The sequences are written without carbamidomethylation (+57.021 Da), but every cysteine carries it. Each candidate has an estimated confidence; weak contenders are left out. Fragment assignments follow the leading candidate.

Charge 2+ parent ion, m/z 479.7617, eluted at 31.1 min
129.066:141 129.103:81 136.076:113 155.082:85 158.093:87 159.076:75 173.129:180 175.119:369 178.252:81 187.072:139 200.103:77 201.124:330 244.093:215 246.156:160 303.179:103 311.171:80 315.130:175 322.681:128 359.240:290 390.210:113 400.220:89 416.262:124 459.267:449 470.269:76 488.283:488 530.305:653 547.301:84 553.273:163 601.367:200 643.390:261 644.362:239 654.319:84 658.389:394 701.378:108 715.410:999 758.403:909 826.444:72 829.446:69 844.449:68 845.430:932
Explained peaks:
m/z 175.119: y1
m/z 303.179: y3
m/z 416.262: y4
m/z 547.301: y5
m/z 322.681: y6(2+)
m/z 701.378: y7
m/z 758.403: y8
m/z 845.430: y9
m/z 201.124: b2
m/z 158.093: y1-NH3
m/z 173.129: a2
Sequence: ISGGPMLAGR
Estimated probability: 99%
Monoisotopic mass: 957.5066 Da | Precursor error: +2.4 ppm | Intensity explained: 35% | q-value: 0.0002 | Observed mass: 957.509 Da

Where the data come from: In terms of species, the sample is from Moorella thermoacetica ATCC 39073. Proteolysis was carried out with trypsin. Recorded with HCD fragmentation (instrument: Orbitrap Fusion Lumos).